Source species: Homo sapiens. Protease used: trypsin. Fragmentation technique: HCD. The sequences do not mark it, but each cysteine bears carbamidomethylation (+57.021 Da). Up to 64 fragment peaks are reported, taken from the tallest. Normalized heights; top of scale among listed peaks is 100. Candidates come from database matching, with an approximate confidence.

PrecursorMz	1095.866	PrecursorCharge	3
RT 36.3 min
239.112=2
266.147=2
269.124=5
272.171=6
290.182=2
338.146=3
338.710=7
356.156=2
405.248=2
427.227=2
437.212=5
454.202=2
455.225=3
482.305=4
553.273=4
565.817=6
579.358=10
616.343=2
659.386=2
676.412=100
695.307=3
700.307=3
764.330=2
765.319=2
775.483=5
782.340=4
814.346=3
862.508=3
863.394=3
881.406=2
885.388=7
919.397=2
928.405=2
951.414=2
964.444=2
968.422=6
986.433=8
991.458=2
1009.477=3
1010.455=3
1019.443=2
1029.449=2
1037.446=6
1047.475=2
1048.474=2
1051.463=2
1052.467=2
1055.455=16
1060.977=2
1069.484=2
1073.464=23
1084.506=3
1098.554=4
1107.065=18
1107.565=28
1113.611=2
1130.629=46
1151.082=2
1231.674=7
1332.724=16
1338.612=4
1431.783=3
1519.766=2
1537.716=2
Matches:
* THTNVM(+15.99)NATSPPAGSNGNSVTTPGNSVPPPLPR (prob. 0.99)
Taxon: Homo sapiens
Measured neutral mass: 3284.576 Da
Order not fixed by the main ion series: T1-H2, T3-N4, P11-A13, G14-S19, P23-N25, P30-L31, P32-R33
Marked peaks:
272.171 → y2
482.305 → y4
579.358 → y5
290.182 → y5^2+
676.412 → y6
338.710 → y6^2+
775.483 → y7
862.508 → y8
1130.629 → y11
565.817 → y11^2+
1231.674 → y12
616.343 → y12^2+
1332.724 → y13
1431.783 → y14
1107.065 → y23^2+
239.112 → b2
454.202 → b4
553.273 → b5
700.307 → b6
814.346 → b7
885.388 → b8
986.433 → b9
1073.464 → b10
1338.612 → b13
659.386 → y6-NH3
1113.611 → y11-NH3
1098.554 → y23-NH3^2+
968.422 → b9-H2O
1055.455 → b10-H2O
919.397 → b19-NH3^2+
1019.443 → b21-NH3^2+
1069.484 → b22-H2O^2+
266.147 → int PPA
269.124 → int PGN
356.156 → int PGNS
405.248 → int PPPL
455.225 → int PGNSV
1107.565 → y23^2+ 13C